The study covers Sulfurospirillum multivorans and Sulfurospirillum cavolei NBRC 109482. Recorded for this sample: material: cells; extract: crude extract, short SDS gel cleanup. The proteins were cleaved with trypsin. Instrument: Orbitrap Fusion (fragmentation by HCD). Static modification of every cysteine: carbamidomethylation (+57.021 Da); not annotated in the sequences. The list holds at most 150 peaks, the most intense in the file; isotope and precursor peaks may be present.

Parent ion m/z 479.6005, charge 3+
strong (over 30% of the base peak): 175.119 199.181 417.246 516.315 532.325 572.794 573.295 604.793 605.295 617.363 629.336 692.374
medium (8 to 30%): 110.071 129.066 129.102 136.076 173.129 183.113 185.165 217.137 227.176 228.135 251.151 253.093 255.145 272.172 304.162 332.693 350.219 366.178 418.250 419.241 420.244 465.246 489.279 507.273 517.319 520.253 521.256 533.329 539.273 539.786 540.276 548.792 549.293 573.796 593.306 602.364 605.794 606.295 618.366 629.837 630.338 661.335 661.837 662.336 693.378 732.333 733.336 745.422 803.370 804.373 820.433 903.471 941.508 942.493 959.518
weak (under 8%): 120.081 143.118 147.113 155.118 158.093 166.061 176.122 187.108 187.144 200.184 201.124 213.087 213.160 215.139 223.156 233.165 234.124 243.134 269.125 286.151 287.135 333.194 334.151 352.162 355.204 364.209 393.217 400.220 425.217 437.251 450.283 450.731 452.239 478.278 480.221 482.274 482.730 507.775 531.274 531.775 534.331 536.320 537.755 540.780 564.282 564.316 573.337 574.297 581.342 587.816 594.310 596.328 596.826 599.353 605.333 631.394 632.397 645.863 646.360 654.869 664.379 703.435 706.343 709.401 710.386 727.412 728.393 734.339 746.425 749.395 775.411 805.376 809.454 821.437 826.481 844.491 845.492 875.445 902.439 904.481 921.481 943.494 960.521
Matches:
* GAVLHDVQTVIER - 0.99
Calculated monoisotopic mass: 1435.7783 Da | Precursor mass error: +0.9 ppm | Share of listed intensity explained: 44% | Organism: Sulfurospirillum multivorans | Observed mass: 1435.780 Da | Order not fixed by the main ion series: G1-A2
Labelled peaks:
y3+ 417.25
y5+ 617.36
y1+ 175.12
y4+ 516.32
b7+ 692.37
b6+ 593.31
y2+ 304.16
y9++ 548.79
internal LH 251.15
b2+ 129.07
internal HD 253.09
y5+ M+1 618.37
y8+ 959.52
internal VLHD 465.25
b3+ 228.14
y3+ M+1 418.25
y9-H2O++ 539.79
internal LHD 366.18
y6+ 745.42
internal TV-CO 173.13
b8+ 820.43
internal VL-CO 185.17
y8-H2O+ 941.51
y9++ M+1 549.29
y4+ M+1 517.32
y8-NH3+ 942.49
b7+ M+1 693.38
internal TV-H2O 183.11
b9-H2O+ 903.47
Imm-H 110.07
internal VLH 350.22
y7+ 844.49
a7+ 664.38
y6-H2O+ 727.41
y8+ M+1 960.52
y6-NH3+ 728.39
internal TV 201.12
y2-NH3+ 287.14
y1-NH3+ 158.09
b6+ M+1 594.31
y3-NH3+ 400.22
internal HDV 352.16
y7-H2O+ 826.48
b9+ 921.48
internal HDVQ 480.22
y10-H2O++ 596.33
internal IE 243.13
y6-H2O++ 364.21
internal IE-CO 215.14
b8+ M+1 821.44
internal VL 213.16
internal LH-CO 223.16
y11++ 654.87
y2-H2O+ 286.15
b9-H2O+ M+1 904.48
y6+ M+1 746.43
y10++ 605.33
y8-NH3+ M+1 943.49
y7+ M+1 845.49
y1+ M+1 176.12
y11-H2O++ 645.86
y5-H2O+ 599.35
y11-H2O++ M+1 646.36
b9-H2O++ 452.24
y10-H2O++ M+1 596.83